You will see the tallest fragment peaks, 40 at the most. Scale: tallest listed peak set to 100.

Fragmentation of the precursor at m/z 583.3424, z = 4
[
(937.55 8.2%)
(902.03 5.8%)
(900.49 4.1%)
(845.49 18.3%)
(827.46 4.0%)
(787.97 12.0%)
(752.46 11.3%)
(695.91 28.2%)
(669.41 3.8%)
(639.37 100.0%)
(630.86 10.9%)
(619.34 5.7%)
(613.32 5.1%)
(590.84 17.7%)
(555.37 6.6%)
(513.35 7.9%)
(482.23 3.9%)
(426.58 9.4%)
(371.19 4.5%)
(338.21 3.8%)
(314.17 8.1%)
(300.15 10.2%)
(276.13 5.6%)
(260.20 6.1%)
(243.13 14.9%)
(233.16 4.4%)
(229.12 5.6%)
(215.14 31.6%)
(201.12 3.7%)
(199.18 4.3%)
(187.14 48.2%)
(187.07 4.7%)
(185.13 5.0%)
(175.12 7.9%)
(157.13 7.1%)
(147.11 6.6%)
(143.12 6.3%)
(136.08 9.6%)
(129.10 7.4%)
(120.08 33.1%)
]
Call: TLIEALDAILPPSRPTEKPLR
Match confidence: 0.99
Formula: C105H180N28O31
Matched intensity: 78%
Fragment annotation: internal AL-CO at 157.13; y1 at 175.12; internal AL at 185.13; internal DA at 187.07; a2 at 187.14; internal LD-CO at 201.12; b2 at 215.14; internal LD at 229.12; internal IE at 243.13; internal ALD at 300.15; internal IEA at 314.17; internal ALDA at 371.19; y11+++ at 426.58; y4 at 513.35; y10++ at 590.84; y11-NH3++ at 630.86; y11++ at 639.37; y12++ at 695.91; y13++ at 752.46; y14++ at 787.97; b8 at 827.46; y15++ at 845.49; b17-H2O++ at 900.49; y16++ at 902.03; y17++ at 937.55

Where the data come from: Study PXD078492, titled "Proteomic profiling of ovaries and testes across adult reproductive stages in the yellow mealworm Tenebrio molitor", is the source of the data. Sample species: Tenebrio molitor. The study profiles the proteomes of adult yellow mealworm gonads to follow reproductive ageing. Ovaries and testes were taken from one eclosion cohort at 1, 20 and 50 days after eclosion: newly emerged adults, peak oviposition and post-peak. Conditions of this sample: material: ovary; time: 1 days post-eclosion. Digestion enzyme: trypsin. For these measurements the instrument was Q Exactive HF and fragmentation was done by HCD.